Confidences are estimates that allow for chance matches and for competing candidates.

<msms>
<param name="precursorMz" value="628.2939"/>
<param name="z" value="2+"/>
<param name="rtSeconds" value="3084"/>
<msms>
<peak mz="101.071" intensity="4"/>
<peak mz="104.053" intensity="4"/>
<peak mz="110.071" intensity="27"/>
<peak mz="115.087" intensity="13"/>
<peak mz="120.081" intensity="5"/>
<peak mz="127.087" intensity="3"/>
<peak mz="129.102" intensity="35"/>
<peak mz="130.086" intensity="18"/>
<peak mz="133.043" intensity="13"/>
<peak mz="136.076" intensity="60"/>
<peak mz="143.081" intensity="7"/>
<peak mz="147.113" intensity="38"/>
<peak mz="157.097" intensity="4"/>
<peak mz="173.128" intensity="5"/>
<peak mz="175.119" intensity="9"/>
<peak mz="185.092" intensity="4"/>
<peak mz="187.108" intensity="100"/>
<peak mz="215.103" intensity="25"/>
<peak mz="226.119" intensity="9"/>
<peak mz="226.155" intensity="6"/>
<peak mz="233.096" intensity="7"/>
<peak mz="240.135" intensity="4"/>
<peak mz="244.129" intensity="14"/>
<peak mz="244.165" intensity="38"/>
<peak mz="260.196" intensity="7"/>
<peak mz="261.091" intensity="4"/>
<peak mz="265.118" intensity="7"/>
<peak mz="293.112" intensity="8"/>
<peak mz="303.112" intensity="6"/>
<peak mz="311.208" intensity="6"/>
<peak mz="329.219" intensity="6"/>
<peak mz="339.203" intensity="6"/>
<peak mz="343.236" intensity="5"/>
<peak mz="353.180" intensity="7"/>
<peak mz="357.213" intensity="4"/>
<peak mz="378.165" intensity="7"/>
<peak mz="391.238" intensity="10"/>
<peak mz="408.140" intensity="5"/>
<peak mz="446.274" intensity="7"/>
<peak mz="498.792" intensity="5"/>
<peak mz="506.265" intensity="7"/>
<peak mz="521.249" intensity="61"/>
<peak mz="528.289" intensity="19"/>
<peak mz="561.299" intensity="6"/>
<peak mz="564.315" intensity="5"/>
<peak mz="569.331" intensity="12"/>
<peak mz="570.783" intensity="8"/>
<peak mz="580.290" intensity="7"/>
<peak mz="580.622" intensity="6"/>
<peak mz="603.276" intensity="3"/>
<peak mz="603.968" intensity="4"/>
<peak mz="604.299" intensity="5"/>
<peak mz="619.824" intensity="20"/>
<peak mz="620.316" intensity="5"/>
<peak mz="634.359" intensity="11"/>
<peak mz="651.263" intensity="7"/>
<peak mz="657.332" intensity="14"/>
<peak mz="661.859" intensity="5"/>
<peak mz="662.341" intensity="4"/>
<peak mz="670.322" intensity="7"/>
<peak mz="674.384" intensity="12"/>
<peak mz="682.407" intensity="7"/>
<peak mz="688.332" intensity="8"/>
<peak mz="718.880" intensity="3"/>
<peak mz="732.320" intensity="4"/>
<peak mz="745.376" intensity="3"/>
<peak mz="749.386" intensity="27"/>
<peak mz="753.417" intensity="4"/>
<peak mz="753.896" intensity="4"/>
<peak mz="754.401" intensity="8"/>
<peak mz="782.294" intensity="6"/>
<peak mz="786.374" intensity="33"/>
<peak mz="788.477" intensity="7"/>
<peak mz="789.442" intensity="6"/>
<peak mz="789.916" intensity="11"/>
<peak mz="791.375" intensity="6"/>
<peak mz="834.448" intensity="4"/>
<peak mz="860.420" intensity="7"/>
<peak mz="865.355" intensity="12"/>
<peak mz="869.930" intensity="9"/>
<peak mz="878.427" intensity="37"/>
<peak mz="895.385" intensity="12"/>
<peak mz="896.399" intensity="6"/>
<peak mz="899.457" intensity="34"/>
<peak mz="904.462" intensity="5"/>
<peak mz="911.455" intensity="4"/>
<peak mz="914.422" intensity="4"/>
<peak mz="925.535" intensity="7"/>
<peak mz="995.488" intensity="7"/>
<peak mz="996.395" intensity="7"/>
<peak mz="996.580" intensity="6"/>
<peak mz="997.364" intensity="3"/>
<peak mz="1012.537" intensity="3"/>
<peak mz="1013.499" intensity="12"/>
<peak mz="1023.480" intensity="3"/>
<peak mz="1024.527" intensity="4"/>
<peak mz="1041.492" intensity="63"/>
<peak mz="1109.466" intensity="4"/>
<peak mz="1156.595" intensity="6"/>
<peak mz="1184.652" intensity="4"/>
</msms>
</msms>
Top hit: DVYEDKDMLK (very high)
Modifications: none
Molecular formula: C54H86N12O20S
Precursor error: -5.5 ppm
Intensity explained: 50%
Bond coverage: 9 of 9
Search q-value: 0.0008
Protein match: Trigger factor (tig, A0A414ZV32)
Location: 160-169
Protein's organism: Bacteroides intestinalis
Observed mass: 1254.573 Da
Identified fragments: a2 (187.108), y8 (1041.492), y8^2 (521.249), immonium Y (136.076), y1 (147.113), y7 (878.427), y1-18 (129.102), y6 (749.386), b2 (215.103), y1-17 (130.086), int DK (244.129), b7 (865.355), y5 (634.359), y3 (391.238), y9^2 (570.783), int YE (293.112), y4 (506.265), b8 (996.395), int YE-28 (265.118), y2 (260.196), b3 (378.165), y7-18 (860.420), int YED (408.140), b6-18 (732.320), immonium M (104.053), y8-18 (1023.480)

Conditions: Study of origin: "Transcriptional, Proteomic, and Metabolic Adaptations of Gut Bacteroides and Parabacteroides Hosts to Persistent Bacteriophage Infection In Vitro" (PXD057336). The digest was prepared with trypsin. Setup: Orbitrap Exploris 480, HCD.